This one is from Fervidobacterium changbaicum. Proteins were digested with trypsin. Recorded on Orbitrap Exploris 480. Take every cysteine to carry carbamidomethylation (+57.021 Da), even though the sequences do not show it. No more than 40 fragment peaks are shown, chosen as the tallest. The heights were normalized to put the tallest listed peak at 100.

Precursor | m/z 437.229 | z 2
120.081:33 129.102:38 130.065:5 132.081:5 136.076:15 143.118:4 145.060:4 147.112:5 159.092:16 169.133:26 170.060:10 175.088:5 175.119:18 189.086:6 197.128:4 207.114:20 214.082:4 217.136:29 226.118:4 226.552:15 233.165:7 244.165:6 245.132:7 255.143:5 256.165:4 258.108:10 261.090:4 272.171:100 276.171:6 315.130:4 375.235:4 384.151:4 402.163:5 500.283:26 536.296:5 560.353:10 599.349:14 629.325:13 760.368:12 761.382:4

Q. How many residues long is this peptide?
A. 7 residues.

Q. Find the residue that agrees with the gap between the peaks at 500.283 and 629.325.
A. Subtraction gives 129.042, which matches the residue mass of glutamate (E) (129.043).

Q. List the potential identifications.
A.
1. IMEIDPR 98%

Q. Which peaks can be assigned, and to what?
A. 272.171 y2 | 217.136 a2 | 500.283 y4 | 175.119 y1 | 629.325 y5 | 760.368 y6 | 245.132 b2 | 255.143 y2-17 | 261.090 ME internal

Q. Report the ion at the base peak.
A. Identity of m/z 272.171: y2 - the last 2 residues (PR), charge 1+.

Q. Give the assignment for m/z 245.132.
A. The m/z 245.132 peak is b2, meaning the first 2 residues (IM), charge 1+.